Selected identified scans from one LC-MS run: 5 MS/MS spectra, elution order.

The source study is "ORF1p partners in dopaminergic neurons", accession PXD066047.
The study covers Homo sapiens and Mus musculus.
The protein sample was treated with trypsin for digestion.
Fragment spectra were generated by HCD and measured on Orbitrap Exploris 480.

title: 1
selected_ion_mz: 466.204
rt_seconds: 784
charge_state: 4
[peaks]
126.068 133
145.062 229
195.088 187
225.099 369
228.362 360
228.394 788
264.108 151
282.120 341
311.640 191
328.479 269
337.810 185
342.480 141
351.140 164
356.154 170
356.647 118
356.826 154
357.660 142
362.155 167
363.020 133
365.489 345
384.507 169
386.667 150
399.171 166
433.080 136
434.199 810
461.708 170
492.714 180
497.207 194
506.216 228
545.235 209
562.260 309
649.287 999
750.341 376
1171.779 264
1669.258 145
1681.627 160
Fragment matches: y4 = 434.199, y5 +Q = 562.260, y6 +S = 649.287, y7 +T = 750.341, b2 +SG = 145.062, b3 +H = 282.120, b10 2+ = 506.216, b10 3+ = 337.810, y5-NH3 = 545.235, b3-H2O = 264.108, b4-H2O = 351.140, b10-H2O 2+ = 497.207, p-H2O 4+ = 461.708, internal GH = 195.088, internal HS = 225.099, internal SHH = 362.155
ID: SGHSGSHHSHTTSQGRSD (0.90)
Modified residues: none | Formula: C71H108N30O30 | Matched intensity: 54% | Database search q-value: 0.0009 | Order not fixed by the main ion series: S1-G2, S4-H10, G15-D18

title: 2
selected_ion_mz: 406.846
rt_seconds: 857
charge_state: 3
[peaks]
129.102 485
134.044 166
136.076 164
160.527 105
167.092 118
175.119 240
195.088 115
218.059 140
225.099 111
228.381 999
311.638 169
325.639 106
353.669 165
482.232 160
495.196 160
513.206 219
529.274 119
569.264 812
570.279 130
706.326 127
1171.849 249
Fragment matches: y1 +R = 175.119, y4 +SGY = 482.232, y5 +S = 569.264, y6 +H = 706.326, y6 2+ = 353.669, b2 +HG = 195.088, b6 = 513.206, b7 2+ +H = 325.639, b6-H2O = 495.196, a2 = 167.092, internal SH = 225.099, Imm-Y = 136.076
ID: HGSGSSHSSGYR (0.90)
Modified residues: none | Formula: C48H71N19O19 | Matched intensity: 49% | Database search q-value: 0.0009 | Order not fixed by the main ion series: H1-G2, S3-S6, S9-Y11

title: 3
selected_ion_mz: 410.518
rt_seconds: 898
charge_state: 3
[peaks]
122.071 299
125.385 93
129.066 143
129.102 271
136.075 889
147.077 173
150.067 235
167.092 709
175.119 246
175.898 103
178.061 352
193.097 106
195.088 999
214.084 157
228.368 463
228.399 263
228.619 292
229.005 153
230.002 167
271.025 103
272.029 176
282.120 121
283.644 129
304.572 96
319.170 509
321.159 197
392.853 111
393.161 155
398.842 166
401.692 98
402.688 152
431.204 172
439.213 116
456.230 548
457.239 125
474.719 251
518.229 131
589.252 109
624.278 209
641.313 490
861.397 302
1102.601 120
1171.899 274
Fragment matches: y1 +R = 175.119, y3 +GS = 319.170, y4 +H = 456.230, y4 2+ = 228.619, y6 +GQ = 641.313, y6 2+ = 321.159, y7 2+ +Y = 402.688, y8 +G = 861.397, y8 2+ = 431.204, y9 2+ +S = 474.719, y10 2+ +S = 518.229, b2 +GH = 195.088, b3 +S = 282.120, y5-H2O 2+ = 283.644, y6-NH3 = 624.278, a2 = 167.092, Imm-Y = 136.075
ID: GHSSGYGQHGSR (0.99)
Modified residues: none | Formula: C49H72N20O18 | Matched intensity: 58% | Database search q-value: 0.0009 | Order not fixed by the main ion series: G1-H2, G7-Q8, G10-S11

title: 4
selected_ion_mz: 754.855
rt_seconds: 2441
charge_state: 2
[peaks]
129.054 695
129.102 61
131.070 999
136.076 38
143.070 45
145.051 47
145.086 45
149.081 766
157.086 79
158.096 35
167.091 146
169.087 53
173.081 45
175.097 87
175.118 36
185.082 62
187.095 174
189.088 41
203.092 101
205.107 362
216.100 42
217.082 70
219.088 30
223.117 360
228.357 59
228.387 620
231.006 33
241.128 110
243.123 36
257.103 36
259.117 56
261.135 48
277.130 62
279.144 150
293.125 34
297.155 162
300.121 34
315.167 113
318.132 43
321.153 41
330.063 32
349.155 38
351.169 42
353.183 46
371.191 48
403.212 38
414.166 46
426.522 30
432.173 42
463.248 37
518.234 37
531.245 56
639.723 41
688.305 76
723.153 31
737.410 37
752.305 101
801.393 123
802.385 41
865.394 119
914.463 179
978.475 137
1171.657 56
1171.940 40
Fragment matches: y1 +R = 175.118, y3 +NN = 403.212, y4 +D = 518.234, y6 +SM(+15.99) = 752.305, y7 +L = 865.394, y8 +I = 978.475, b2 +SE = 217.082, b3 +T = 318.132, b4 +N = 432.173, b5 +V = 531.245, y1-NH3 = 158.096, y6-CH4SO = 688.305, y7-CH4SO = 801.393, b3-H2O = 300.121, b4-H2O = 414.166, a2 = 189.088
ID: SETNVILSM(+15.99)DNNR (0.90)
Modified residues: oxidation on M9 | Formula: C59H101N19O25S | Matched intensity: 14% | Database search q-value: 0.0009 | Order not fixed by the main ion series: S1-E2, S8-M9

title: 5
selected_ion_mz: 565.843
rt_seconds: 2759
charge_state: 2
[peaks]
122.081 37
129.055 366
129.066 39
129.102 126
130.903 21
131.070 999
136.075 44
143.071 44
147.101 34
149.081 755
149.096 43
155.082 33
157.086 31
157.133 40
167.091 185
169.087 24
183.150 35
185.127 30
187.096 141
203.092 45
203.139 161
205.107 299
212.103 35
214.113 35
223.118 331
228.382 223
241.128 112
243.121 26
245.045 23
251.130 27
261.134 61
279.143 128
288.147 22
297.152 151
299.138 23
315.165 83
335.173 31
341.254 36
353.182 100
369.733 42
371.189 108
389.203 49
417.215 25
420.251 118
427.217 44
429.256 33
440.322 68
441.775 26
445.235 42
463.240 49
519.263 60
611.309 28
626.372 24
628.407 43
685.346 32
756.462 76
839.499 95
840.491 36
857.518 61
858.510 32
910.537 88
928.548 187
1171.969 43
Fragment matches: y2 +LA = 203.139, b3 +KLV = 341.254, b4 +V = 440.322, b6 +ST = 628.407, b7 +Q = 756.462, b8 +T = 857.518, b8 2+ = 429.256, b9 +A = 928.548, y2-H2O = 185.127, b7-H2O 2+ = 369.733, b8-H2O = 839.499, b8-NH3 = 840.491, b8-H2O 2+ = 420.251, b9-H2O = 910.537
ID: KLVVSTQTALA (0.99)
Modified residues: none | Formula: C50H91N13O16 | Matched intensity: 17% | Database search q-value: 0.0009 | Order not fixed by the main ion series: K1-V3, S5-T6, L10-A11